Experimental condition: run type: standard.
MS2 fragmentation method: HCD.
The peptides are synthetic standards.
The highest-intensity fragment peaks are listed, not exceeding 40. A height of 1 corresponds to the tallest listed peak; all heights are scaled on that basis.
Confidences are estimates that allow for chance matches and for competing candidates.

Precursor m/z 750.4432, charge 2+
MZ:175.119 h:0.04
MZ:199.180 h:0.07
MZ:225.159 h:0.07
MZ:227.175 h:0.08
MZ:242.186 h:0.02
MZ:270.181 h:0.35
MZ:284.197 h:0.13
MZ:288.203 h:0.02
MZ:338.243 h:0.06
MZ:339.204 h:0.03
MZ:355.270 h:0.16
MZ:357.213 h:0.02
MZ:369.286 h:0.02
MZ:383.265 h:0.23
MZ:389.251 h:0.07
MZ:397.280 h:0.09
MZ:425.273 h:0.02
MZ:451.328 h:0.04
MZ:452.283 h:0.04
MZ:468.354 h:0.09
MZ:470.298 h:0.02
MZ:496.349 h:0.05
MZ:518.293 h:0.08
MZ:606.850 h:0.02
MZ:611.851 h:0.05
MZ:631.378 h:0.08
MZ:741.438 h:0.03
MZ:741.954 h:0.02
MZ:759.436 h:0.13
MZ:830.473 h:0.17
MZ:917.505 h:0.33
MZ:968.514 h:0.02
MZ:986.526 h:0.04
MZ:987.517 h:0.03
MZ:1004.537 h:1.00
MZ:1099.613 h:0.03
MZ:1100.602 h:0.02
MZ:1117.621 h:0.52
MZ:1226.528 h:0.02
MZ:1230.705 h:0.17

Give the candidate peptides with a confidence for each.
VGILLSSAQIETLR
ID confidence: 99%

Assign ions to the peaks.
y1+ (175.119); int(IL-CO) (199.180); int(IL) (227.175); a3+ (242.186); b3+ (270.181); int(GIL) (284.197); y2+ (288.203); a4+ (355.270); b4+ (383.265); y3+ (389.251); int(GILL) (397.280); a5+ (468.354); b5+ (496.349); y4+ (518.293); y11-H2O++ (606.850); y5+ (631.378); y6+ (759.436); y7+ (830.473); y8+ (917.505); y9-H2O+ (986.526); y9-NH3+ (987.517); y9+ (1004.537); y10-H2O+ (1099.613); y10-NH3+ (1100.602); y10+ (1117.621); y11+ (1230.705)

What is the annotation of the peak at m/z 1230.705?
The signal at m/z 1230.705 corresponds to y11+, namely the last 11 residues (LLSSAQIETLR), charge 1+.

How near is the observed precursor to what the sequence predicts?
Referenced to the computed m/z of 750.4432, the error is 0.0 ppm.